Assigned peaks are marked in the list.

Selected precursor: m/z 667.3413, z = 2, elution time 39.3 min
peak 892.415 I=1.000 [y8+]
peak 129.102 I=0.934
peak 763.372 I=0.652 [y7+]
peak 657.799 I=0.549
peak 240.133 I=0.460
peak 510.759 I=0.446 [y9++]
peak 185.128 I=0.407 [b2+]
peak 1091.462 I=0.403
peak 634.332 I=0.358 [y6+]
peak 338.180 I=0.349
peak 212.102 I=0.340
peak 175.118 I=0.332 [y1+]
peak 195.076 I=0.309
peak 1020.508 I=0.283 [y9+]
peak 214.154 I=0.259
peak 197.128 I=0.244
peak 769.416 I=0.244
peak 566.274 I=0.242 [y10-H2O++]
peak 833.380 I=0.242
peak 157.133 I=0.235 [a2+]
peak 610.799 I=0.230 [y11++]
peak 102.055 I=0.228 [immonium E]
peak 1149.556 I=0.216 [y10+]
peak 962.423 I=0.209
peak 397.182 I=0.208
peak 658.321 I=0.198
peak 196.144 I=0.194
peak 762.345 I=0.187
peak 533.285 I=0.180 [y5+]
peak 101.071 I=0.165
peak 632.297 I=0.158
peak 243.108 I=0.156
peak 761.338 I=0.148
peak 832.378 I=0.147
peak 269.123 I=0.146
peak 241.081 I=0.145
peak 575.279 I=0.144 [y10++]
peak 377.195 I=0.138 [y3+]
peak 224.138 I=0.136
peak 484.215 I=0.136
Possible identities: {"LAEKEETGVAMR": 0.99}
Theoretical neutral mass: 1332.6708 Da; Precursor mass error: -2.0 ppm; Cleavages seen: 9 of 11; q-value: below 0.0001; From protein: Protein-glutamine gamma-glutamyltransferase 2 (Tgm2, P21981); Residues: 465-476; Protein's organism: Mus musculus; Measured neutral mass: 1332.668 Da; Order not shown by the fragments: G8-V9, A10-M11

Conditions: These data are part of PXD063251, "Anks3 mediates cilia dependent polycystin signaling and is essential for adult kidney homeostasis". Organism(s): Mus musculus. The study asks how Anks3 mediates cilia-dependent polycystin signaling in the kidney. Anks3 was immunoprecipitated from primary kidney cell cultures of an inducible Pkd1 conditional mouse line, with (Pkd1 knockout) or without (wild type) in vitro doxycycline induction, three mice each. The Anks3 interactors and phosphorylation changes were compared by label-free proteomics. Recorded for this sample: strain: Pkd1 flox/flox; Pax8rtTA; TetOCre; material: primary kidney cell culture; extract: anti-Anks3 immunoprecipitate, 75 kDa gel band. Digestion enzyme: trypsin. For these measurements the instrument was Q Exactive Plus.